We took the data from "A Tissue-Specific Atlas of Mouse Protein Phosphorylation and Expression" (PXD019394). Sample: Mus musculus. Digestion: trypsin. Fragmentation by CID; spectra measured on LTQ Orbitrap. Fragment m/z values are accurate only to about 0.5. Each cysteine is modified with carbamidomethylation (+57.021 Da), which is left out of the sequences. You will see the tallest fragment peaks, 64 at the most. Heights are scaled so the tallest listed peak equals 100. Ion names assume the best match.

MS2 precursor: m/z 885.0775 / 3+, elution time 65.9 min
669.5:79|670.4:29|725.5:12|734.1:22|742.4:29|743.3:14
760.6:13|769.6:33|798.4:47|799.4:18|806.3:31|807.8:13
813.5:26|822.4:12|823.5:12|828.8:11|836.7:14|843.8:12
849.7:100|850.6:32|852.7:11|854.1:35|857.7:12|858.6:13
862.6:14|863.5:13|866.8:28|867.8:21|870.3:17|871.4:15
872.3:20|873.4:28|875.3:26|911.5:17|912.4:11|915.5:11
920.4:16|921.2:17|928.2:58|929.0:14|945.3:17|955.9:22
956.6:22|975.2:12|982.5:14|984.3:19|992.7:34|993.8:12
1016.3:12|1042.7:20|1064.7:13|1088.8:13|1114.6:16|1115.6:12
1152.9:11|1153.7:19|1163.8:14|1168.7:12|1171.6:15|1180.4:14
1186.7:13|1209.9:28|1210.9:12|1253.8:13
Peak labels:
- y5, 669.5
- y5+i, 670.4
- b8 or y12^2, 742.4
- y6, 798.4
- y6+i, 799.4
- y13^2, 806.3
- b9, 813.5
- y7, 911.5
- y7+i, 912.4
- y15^2, 921.2
- b18^2, 928.2
- y16^2, 956.6
- y9, 1168.7
Rank 1: IEGGN(deam)GNVATQQN(deam)SLEQLEPDYFK
Conf.: 35%
Next best: IEGGN(deam)GN(deam)VATQQNSLEQLEPDYFK, probability 20%; IEGGN(deam)GNVATQQ(deam)NSLEQLEPDYFK, probability 15%; IEGGN(deam)GNVATQ(deam)QNSLEQLEPDYFK, probability 5%; none of these, probability 25%